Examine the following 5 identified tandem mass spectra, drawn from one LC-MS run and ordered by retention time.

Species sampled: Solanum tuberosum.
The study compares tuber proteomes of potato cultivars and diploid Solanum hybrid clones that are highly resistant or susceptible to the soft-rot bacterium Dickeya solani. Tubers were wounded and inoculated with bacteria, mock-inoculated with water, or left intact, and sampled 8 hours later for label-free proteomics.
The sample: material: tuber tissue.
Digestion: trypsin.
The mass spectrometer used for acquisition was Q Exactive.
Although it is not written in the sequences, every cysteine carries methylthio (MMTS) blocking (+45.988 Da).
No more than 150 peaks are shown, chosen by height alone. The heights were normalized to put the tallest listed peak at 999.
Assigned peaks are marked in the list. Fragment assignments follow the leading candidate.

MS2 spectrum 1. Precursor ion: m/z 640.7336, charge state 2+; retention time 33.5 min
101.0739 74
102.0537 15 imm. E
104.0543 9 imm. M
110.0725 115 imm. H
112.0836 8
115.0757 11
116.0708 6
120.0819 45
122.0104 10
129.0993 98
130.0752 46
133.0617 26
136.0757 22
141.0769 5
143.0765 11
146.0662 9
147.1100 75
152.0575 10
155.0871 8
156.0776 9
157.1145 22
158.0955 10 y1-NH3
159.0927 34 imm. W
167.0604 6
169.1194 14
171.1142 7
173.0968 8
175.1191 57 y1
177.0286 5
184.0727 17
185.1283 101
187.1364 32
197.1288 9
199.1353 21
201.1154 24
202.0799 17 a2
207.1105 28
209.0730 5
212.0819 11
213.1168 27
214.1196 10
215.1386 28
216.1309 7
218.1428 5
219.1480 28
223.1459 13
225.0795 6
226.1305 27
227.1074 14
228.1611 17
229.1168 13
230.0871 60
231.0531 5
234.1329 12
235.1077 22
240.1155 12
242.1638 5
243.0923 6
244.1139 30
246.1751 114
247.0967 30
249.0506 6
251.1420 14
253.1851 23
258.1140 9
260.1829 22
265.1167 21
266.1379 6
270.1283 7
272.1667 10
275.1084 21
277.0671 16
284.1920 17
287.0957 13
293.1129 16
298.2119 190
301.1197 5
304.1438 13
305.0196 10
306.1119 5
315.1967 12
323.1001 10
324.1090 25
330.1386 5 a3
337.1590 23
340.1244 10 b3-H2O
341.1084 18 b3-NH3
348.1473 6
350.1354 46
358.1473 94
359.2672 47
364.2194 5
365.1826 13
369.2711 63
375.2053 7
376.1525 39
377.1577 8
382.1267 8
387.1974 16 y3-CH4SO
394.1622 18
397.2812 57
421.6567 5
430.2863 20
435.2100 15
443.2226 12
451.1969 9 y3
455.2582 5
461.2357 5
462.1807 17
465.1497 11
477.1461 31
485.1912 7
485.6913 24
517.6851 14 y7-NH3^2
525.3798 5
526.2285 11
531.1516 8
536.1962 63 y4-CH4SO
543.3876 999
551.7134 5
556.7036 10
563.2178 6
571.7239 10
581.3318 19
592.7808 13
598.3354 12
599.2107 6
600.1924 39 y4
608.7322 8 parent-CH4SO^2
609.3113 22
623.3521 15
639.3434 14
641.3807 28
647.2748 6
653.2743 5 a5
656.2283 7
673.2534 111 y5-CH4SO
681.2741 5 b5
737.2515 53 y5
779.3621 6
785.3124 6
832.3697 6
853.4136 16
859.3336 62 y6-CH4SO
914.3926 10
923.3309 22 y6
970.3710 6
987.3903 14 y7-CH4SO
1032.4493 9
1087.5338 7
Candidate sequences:
1. NDQWHCM[+15.9949]ER - 90%
Calculated monoisotopic mass: 1279.4532 Da; Share of listed intensity explained: 17%; Cleavages seen: 5 of 8; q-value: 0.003

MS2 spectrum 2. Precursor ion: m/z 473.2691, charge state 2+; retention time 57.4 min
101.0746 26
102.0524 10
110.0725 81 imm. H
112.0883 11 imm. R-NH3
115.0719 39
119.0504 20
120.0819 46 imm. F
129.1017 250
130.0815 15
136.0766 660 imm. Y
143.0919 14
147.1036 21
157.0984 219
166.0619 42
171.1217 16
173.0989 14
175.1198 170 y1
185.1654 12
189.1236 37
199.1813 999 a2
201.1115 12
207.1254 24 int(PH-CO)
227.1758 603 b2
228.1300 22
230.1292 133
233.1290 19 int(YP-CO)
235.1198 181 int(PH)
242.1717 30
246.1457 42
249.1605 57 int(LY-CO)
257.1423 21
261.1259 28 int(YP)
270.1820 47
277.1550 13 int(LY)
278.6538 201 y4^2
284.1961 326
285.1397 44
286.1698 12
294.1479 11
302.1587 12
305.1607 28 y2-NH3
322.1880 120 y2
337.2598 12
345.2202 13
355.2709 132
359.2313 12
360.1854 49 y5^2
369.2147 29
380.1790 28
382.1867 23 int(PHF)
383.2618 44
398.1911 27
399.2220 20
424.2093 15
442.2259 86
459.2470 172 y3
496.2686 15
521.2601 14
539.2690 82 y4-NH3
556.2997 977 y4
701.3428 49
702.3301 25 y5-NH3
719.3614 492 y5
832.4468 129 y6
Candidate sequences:
1. LLYPHFR - 99%
Calculated monoisotopic mass: 944.5232 Da; Share of listed intensity explained: 73%; Cleavages seen: 6 of 6; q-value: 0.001

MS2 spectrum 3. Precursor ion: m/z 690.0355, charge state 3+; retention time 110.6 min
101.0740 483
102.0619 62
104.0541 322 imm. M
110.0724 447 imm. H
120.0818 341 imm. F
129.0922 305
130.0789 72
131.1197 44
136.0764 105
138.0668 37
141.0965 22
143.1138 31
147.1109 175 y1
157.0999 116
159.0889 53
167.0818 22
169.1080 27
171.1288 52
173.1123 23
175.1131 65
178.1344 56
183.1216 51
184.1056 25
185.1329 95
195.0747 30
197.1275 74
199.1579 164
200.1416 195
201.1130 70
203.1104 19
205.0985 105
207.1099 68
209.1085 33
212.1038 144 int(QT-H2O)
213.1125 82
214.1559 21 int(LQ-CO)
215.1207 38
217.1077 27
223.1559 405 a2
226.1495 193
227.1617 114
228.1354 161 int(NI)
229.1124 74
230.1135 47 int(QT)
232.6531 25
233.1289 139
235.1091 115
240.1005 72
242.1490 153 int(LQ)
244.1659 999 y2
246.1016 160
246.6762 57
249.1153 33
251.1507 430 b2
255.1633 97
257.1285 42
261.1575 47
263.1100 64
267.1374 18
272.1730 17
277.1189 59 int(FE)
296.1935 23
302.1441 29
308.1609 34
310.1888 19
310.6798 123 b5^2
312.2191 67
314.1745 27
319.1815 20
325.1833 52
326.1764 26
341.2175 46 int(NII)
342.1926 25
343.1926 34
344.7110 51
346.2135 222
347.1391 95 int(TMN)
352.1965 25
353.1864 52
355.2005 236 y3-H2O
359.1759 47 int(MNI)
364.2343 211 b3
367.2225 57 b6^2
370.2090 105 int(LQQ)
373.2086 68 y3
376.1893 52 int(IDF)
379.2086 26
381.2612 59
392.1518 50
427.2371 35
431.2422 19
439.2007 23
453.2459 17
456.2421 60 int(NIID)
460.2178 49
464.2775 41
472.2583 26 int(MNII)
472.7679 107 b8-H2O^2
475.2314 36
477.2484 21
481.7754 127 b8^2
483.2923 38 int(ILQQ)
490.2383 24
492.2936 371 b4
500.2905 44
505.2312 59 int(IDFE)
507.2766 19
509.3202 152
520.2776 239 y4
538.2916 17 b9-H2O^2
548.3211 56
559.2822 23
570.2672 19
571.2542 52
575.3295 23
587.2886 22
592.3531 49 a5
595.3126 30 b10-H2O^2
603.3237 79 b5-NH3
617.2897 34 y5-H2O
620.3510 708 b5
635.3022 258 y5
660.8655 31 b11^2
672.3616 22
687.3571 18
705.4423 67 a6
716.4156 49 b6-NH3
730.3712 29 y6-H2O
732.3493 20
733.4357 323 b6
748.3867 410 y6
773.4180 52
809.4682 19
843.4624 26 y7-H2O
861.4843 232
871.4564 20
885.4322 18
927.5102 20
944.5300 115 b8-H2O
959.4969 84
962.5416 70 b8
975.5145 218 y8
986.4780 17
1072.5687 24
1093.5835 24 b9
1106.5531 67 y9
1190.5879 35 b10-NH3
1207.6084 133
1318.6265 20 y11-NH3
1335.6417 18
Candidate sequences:
1. HILQQLQTMNIIDFEPK - 99%
Calculated monoisotopic mass: 2067.0823 Da; Share of listed intensity explained: 58%; Cleavages seen: 13 of 16; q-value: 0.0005

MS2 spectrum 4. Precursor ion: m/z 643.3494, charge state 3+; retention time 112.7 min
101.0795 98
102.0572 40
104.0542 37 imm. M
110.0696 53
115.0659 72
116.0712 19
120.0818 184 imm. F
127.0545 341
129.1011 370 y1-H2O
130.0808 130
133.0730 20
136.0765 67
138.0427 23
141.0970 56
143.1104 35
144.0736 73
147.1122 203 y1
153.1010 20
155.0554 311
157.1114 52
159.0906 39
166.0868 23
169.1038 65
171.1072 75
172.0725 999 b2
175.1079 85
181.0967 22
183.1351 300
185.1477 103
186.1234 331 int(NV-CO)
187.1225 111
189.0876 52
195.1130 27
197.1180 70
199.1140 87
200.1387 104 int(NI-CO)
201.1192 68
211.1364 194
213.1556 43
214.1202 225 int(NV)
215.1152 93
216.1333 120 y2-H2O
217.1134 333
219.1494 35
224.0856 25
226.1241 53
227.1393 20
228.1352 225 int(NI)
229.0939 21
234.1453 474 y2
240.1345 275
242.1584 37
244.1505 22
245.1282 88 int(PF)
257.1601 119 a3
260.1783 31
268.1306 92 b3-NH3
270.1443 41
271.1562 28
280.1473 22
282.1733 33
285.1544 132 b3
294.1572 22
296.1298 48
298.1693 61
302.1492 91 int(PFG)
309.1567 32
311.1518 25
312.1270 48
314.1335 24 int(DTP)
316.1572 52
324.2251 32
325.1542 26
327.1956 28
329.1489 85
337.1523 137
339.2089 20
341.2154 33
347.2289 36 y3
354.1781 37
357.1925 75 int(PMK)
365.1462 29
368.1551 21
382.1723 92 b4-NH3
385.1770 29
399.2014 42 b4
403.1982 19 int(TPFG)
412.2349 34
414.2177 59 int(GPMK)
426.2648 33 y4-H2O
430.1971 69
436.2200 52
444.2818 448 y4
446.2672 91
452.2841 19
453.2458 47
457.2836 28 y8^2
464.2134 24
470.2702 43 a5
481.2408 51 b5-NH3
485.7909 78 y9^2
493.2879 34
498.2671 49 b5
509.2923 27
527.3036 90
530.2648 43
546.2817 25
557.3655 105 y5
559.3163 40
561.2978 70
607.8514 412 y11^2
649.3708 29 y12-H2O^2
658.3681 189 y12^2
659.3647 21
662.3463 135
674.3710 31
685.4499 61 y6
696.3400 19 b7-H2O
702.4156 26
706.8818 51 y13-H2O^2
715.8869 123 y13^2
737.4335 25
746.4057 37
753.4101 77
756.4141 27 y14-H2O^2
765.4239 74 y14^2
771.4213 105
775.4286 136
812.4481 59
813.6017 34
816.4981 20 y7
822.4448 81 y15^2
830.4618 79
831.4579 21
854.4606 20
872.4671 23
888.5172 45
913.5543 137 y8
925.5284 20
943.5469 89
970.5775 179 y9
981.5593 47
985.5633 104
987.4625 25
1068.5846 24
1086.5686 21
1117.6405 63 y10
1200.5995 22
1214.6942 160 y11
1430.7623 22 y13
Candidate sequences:
1. GNINVDTPFGPMKLPISK - 99%
Calculated monoisotopic mass: 1927.0237 Da; Share of listed intensity explained: 50%; Cleavages seen: 16 of 17; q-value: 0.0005

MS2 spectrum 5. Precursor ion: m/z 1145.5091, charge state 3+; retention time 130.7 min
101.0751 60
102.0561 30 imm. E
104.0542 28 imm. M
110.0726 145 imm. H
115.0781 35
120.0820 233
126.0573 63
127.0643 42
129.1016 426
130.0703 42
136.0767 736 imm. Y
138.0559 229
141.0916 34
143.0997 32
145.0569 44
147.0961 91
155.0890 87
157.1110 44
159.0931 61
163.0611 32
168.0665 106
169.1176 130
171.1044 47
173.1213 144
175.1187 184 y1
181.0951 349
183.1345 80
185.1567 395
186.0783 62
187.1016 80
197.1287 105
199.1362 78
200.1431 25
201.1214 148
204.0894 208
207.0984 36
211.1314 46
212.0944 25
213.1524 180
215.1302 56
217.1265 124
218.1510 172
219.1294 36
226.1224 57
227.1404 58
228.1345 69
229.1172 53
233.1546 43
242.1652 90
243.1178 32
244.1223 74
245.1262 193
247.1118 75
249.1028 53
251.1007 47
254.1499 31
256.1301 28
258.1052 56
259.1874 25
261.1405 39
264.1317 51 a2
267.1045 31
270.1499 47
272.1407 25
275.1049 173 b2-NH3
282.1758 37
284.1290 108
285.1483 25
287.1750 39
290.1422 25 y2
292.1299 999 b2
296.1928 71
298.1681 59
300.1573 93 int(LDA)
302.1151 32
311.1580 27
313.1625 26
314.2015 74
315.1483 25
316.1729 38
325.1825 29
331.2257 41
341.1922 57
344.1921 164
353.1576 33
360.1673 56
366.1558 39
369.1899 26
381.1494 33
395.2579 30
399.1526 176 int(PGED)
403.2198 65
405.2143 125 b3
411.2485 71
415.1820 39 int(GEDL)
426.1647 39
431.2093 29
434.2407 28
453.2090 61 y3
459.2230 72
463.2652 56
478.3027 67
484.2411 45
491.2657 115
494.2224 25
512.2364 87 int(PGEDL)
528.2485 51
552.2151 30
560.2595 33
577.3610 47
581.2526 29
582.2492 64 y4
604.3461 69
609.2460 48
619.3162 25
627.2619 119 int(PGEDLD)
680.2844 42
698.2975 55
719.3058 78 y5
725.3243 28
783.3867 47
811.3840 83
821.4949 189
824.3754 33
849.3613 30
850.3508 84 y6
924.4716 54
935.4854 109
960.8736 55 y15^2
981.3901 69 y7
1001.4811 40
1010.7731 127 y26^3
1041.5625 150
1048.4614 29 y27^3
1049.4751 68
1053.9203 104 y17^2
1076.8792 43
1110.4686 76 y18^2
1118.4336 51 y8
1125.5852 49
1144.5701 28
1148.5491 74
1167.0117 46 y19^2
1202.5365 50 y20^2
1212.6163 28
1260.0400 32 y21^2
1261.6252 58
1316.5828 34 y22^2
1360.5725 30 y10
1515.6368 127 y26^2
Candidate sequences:
1. YQLPGEDLDALISVTNDDDLEHMMHEYDR - 99%
Calculated monoisotopic mass: 3433.5079 Da; Share of listed intensity explained: 33%; Cleavages seen: 18 of 28; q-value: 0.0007